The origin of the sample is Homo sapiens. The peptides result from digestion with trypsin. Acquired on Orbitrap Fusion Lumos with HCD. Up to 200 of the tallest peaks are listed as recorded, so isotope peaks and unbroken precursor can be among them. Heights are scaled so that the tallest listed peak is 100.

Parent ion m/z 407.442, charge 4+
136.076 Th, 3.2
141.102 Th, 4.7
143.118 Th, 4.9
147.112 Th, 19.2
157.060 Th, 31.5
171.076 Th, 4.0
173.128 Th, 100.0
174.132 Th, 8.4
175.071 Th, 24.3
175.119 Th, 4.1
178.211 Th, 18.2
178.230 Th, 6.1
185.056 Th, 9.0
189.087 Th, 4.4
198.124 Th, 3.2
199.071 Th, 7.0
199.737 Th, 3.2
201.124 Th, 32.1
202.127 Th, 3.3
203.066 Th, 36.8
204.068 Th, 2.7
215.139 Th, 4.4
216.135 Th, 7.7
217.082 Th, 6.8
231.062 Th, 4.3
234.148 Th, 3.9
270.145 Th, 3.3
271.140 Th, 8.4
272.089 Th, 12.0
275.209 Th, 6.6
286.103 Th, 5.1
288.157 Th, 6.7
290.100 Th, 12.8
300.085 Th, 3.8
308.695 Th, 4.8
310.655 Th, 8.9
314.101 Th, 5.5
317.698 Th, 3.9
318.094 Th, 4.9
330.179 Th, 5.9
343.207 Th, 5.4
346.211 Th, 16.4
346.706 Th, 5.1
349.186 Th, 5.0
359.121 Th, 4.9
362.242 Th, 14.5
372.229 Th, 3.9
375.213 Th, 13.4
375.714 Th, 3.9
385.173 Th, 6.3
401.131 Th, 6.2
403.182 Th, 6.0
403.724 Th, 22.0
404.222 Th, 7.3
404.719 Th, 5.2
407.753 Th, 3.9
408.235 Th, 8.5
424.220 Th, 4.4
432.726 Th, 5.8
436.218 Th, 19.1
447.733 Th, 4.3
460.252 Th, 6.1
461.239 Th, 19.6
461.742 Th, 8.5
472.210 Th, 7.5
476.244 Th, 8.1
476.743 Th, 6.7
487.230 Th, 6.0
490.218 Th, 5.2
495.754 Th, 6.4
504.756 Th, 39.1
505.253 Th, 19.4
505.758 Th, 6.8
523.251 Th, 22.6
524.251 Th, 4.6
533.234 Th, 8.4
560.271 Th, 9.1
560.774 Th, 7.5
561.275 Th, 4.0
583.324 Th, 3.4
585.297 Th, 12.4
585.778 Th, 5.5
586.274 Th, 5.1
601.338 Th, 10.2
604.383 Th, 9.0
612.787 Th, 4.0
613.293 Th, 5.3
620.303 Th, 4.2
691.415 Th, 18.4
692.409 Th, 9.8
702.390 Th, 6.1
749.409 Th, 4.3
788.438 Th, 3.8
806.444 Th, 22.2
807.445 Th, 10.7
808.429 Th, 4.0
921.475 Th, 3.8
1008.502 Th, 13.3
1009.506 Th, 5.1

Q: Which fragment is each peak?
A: y1 147.112; y2 275.209; y3 362.242; y4 604.383; y5 691.415; y5++ 346.211; y6 806.444; y6++ 403.724; y7 921.475; y7++ 461.239; y8 1008.502; y8++ 504.756; y10++ 612.787; b2 201.124; b3 288.157; b4 403.182; b5 490.218; y6-H2O 788.438; y8-H2O++ 495.754; y9-H2O++ 560.271; b3-H2O 270.145; b4-H2O 385.173; b5-H2O 472.210; a2 173.128; internal SD-CO 175.071; internal SD-H2O 185.056; internal SE-CO 189.087; internal SK-H2O 198.124; internal SE-H2O 199.071; internal SD 203.066; internal SK 216.135; internal SE 217.082; internal DD 231.062; internal SDS-H2O 272.089; internal SDS 290.100; internal SDD-H2O 300.085; internal SDD 318.094; internal SK[GG] 330.179; a2 isotope 174.132; b2 isotope 202.127; internal SD isotope 204.068; y6++ isotope 404.222; y7++ isotope 461.742; y8++ isotope 505.253; y8++ 2nd isotope 505.758; y9-H2O++ isotope 560.774; y9-H2O++ 2nd isotope 561.275; y10++ isotope 613.293; y6 isotope 807.445; y8 isotope 1009.506

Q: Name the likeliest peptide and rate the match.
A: SLSDSESDDSK[GG]SKK
Assignment confidence: almost certain

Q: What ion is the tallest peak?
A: The peak at m/z 173.128 is the ion a2, which here means the first 2 residues (SL), charge 1+, minus CO.

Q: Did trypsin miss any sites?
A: 1, located after K13.

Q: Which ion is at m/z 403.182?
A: Ion: b4. m/z: 403.182. Corresponds to the first 4 residues (SLSD), charge 1+.